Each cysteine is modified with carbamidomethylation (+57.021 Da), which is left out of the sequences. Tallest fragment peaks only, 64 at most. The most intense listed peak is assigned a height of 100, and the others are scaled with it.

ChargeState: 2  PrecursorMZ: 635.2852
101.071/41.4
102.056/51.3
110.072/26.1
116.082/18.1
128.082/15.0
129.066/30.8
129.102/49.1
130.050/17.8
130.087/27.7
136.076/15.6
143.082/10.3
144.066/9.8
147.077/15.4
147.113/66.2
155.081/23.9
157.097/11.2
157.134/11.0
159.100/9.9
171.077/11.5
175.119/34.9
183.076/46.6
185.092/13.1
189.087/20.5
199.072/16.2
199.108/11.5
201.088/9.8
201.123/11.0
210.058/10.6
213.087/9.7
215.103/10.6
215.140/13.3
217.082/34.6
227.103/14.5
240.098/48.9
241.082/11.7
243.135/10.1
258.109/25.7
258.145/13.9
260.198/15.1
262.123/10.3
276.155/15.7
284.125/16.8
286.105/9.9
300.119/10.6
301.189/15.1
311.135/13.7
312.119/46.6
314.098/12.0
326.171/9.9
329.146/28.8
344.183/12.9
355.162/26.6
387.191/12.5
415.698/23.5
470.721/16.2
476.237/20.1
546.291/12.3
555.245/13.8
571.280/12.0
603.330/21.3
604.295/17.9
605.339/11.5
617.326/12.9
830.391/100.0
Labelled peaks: {"y1": 147.113, "y2": 276.155, "y4": 476.237, "y5": 604.295, "y7": 830.391, "y7(2+)": 415.698, "b2": 183.076, "b3": 312.119, "y1-18": 129.102, "y1-17": 130.087, "y2-18": 258.145, "y3-18": 387.191, "y8-18(2+)": 470.721, "a2": 155.081, "a3": 284.125, "AEQ-18 internal": 311.135, "AEQ internal": 329.146, "EQP internal": 355.162, "PEQAE internal": 555.245, "imm Q": 101.071, "imm E": 102.056}
Likeliest peptide: [-17.0265]-QAEQPEQAEEK (very strong)
Elemental formula: C52H80N14O23
Monoisotopic mass: 1268.5521 Da
Precursor error: +3.0 ppm
Matched intensity: 50%
Bond coverage: 7 of 10
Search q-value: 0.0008
From protein: Pyr_redox_2 domain-containing protein (wah-1, Q9U229)
Residues: 156-166
Precursor neutral mass: 1268.556 Da
Order not fixed by the main ion series: Q1-A2, P5-E6, A8-E9

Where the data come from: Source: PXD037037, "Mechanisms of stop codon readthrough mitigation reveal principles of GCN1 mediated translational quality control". Species listed for the study: Caenorhabditis elegans and Homo sapiens. The protease here was trypsin. Instrument used: Q Exactive HF. Fragmentation used: HCD.